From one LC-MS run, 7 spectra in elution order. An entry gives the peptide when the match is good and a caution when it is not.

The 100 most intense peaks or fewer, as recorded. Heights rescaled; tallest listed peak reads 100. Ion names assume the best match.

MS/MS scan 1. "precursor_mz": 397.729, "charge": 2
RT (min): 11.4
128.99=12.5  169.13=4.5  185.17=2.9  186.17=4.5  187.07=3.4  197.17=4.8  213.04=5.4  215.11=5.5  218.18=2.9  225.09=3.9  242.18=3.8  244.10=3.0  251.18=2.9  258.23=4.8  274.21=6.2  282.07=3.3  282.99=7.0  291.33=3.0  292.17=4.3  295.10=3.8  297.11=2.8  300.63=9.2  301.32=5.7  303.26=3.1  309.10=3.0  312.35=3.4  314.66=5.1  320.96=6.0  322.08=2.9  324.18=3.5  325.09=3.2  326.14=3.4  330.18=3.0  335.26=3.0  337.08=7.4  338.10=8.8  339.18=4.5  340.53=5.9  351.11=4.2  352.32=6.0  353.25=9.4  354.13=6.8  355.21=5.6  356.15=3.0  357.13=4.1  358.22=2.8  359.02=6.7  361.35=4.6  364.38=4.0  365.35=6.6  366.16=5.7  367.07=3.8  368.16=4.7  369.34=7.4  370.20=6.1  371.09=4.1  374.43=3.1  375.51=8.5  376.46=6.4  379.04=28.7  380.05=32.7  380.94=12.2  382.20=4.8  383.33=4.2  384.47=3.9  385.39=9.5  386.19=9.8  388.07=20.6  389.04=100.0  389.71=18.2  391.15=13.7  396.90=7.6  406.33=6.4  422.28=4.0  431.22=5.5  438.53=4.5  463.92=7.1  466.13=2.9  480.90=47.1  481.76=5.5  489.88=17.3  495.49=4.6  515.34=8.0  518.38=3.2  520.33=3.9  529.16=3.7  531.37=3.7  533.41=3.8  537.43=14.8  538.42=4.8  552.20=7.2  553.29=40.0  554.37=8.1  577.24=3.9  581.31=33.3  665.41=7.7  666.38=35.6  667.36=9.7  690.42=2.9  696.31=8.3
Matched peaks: 553.29 is y5, 666.38 is y6, 242.18 is b2, 389.04 is precursor-H2O^2, 554.37 is y5 isotope, 667.36 is y6 isotope
What it could be:
- KLFSSGR (30%)
- anything else (70%)

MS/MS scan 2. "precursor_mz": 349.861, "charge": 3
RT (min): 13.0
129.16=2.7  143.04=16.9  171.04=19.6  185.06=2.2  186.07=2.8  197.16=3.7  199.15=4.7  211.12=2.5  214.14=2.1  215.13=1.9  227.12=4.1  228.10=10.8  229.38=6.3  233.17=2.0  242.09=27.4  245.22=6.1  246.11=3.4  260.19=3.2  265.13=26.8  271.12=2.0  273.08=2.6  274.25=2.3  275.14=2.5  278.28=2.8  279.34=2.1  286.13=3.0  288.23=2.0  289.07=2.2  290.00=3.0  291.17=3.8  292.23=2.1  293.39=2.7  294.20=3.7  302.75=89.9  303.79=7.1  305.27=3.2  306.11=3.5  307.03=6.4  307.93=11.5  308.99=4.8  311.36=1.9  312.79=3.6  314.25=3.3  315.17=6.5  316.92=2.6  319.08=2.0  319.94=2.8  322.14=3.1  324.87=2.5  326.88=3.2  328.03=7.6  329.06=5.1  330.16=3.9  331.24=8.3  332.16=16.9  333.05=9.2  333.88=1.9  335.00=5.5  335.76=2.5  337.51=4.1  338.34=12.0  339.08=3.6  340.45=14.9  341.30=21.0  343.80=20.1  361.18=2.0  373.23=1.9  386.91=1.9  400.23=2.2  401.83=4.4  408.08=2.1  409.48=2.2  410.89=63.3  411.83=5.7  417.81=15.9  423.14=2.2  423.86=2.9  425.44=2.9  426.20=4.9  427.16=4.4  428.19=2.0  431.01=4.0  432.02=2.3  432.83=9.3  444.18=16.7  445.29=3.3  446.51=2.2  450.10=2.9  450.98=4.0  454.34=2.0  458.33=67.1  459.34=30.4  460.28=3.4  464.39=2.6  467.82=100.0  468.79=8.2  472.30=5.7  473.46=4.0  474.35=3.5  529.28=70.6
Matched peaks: 260.19 is y2, 302.75 is y5^2, 410.89 is y7^2, 467.82 is y8^2, 228.10 is b2, 444.18 is b4, 445.29 is b4 isotope
What it could be:
- INTDDKTLK (90%)
Modified residues: none; Intensity explained: 30%; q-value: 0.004; Order not fixed by the main ion series: T3-D4, D5-T7, L8-K9

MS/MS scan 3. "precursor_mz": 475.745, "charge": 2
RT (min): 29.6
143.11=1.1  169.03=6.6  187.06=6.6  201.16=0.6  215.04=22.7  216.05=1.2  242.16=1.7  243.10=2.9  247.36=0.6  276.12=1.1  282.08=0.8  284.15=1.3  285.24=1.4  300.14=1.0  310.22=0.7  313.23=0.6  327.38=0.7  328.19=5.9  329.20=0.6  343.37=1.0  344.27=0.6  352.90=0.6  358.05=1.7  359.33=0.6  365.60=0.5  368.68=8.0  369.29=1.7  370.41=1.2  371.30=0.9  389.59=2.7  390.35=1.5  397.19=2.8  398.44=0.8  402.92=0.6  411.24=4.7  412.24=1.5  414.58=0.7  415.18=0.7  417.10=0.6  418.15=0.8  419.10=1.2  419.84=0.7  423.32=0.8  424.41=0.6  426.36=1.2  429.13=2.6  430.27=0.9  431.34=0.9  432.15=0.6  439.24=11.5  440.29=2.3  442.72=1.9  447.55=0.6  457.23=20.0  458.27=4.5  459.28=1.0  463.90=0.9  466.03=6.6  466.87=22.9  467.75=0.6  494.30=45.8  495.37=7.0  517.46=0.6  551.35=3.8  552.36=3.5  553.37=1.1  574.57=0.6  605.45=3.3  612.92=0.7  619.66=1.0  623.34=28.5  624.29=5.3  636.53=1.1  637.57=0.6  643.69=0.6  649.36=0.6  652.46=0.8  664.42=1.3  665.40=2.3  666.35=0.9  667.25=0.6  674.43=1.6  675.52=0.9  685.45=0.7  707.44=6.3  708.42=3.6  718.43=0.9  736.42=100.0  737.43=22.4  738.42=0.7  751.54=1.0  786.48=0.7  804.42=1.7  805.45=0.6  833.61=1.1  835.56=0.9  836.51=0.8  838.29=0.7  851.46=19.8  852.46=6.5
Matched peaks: 494.30 is y4, 623.34 is y5, 736.42 is y6, 368.68 is y6^2, 215.04 is b2, 328.19 is b3, 457.23 is b4, 605.45 is y5-H2O, 439.24 is b4-H2O, 187.06 is a2, 466.87 is precursor-H2O^2, 440.29 is b4-H2O isotope, 458.27 is b4 isotope, 495.37 is y4 isotope, 624.29 is y5 isotope, 737.43 is y6 isotope
What it could be:
- TLIEAM[Oxidation]EK (80%)
- anything else (20%)

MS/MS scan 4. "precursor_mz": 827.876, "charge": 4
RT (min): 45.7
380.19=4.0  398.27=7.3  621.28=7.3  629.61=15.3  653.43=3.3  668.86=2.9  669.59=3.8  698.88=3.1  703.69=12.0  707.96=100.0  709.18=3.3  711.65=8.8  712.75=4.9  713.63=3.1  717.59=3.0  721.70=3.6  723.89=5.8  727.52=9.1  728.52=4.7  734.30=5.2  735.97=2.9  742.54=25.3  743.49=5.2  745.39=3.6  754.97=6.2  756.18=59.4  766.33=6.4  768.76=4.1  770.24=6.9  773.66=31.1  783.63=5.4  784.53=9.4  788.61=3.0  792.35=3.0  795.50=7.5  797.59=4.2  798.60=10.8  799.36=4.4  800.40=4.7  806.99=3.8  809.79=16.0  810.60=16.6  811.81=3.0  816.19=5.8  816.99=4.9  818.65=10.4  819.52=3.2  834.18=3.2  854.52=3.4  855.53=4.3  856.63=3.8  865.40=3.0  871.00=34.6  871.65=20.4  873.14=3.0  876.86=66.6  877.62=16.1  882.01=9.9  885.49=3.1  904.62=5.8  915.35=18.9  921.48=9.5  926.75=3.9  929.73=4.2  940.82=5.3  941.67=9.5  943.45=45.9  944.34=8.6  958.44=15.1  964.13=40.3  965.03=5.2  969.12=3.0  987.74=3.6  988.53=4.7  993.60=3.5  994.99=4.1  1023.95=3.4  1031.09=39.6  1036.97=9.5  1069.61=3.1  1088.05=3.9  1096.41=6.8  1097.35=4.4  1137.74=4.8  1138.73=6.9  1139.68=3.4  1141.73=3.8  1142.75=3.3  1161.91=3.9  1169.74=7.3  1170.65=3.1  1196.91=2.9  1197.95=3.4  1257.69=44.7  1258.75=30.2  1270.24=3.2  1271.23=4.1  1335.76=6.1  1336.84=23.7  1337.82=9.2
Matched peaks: no ion series assigned
What it could be: unknown

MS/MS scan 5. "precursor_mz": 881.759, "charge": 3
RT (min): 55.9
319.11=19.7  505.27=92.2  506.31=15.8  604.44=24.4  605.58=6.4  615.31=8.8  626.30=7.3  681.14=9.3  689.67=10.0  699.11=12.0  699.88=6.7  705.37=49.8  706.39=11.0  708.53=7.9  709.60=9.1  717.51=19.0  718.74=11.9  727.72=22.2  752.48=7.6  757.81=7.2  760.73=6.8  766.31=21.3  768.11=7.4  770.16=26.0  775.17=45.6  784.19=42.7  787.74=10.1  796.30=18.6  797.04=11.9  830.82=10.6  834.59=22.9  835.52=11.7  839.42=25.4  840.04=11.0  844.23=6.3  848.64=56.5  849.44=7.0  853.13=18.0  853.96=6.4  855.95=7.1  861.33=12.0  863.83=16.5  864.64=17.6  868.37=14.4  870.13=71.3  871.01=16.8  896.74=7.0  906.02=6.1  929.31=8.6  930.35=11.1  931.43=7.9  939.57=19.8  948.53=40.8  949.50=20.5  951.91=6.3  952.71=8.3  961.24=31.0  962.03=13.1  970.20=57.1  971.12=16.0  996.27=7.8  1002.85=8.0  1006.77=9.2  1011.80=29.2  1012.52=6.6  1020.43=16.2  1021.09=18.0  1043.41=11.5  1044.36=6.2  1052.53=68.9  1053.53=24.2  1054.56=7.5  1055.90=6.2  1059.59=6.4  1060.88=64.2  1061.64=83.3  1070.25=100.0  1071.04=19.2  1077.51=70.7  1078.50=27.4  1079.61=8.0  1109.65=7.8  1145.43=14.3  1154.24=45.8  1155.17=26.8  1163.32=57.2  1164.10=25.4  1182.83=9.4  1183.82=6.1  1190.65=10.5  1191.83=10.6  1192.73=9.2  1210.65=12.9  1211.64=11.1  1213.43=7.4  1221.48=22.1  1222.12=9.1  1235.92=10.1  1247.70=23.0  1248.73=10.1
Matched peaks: no ion series assigned
What it could be: no peptide assigned

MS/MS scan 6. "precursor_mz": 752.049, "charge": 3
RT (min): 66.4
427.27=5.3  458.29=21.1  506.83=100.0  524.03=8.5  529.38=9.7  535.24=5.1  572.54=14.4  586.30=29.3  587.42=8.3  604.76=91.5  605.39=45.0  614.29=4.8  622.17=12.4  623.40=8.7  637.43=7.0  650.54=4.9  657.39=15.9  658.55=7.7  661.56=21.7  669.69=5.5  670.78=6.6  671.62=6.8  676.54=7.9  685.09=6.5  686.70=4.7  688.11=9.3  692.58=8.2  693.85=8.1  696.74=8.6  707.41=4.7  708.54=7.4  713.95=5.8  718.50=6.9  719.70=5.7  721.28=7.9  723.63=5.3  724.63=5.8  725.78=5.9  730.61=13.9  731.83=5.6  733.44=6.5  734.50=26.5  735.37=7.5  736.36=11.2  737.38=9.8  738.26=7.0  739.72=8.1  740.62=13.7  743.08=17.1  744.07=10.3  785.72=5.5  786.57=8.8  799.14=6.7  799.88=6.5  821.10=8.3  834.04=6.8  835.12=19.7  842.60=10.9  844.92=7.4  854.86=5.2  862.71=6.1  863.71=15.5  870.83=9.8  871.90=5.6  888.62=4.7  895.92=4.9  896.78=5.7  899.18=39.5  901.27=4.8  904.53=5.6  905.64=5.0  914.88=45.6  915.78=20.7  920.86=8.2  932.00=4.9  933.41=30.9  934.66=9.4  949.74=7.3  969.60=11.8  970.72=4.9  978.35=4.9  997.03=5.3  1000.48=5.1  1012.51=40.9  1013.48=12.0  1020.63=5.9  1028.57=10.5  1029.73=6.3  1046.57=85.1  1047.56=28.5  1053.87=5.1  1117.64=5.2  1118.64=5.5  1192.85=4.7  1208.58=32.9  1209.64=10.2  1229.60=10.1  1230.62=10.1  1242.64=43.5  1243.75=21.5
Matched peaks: no ion series assigned
What it could be: not identified

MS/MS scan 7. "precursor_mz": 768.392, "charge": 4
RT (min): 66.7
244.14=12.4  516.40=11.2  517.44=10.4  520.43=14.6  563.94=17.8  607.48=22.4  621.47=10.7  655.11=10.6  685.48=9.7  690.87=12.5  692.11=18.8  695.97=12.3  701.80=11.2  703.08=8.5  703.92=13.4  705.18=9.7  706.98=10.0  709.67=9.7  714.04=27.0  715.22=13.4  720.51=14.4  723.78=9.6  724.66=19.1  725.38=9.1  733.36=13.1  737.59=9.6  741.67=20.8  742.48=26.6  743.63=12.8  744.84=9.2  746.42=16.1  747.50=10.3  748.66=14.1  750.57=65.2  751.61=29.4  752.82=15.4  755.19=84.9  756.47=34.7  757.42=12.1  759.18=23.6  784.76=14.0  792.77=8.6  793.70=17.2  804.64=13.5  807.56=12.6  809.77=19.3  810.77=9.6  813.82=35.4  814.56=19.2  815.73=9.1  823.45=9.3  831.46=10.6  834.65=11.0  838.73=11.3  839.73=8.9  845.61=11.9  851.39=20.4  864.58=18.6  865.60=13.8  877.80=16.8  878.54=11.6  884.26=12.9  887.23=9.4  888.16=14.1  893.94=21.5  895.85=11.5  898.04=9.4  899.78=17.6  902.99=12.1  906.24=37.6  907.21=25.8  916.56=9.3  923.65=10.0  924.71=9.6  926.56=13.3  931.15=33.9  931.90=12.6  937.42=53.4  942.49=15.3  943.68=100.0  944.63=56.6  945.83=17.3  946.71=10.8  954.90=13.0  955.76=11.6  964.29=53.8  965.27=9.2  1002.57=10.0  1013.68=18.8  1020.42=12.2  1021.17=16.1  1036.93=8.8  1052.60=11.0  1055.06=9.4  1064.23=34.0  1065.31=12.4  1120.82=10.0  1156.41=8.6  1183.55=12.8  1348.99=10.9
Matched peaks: 244.14 is y2, 520.43 is y4, 607.48 is y5, 720.51 is y6, 807.56 is y7, 864.58 is y8, 1052.60 is y10, 906.24 is y18^2, 964.29 is y19^2, 1020.42 is y20^2, 1064.23 is y21^2, 1120.82 is y22^2, 1156.41 is y23^2, 831.46 is b10, 851.39 is b19^2, 813.82 is b18-H2O^2, 943.68 is b21-H2O^2
What it could be:
- SGTSALSGVAISIDGNTIGTTDSTGSISYIPK (99%)
Modified residues: none; Intensity explained: 24%; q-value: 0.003; Order not fixed by the main ion series: S1-V9, G15-G19, T20-D22, S23-T24, Y29-I30, P31-K32

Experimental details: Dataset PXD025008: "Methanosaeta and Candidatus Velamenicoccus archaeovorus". Differential ultracentrifugation (10 000 S and 100 S), protein extraction, SDS-PAGE with 10 slices per lane, in-gel trypsin digestion, C18 ZipTip cleanup, Easy-nLC II nano-HPLC with LTQ Orbitrap Velos MS/MS. Sample conditions: run type: fraction series; organism: Methanosaeta and Candidatus Velamenicoccus archaeovorus (enrichment culture); material: cells; medium: methanogenic medium with limonene as carbon source; fraction: gel slice 02. Protease for the digest: trypsin. Note that the data were acquired on LTQ Orbitrap Velos with CID fragmentation. The fragment scans are low resolution (about ±0.5 m/z).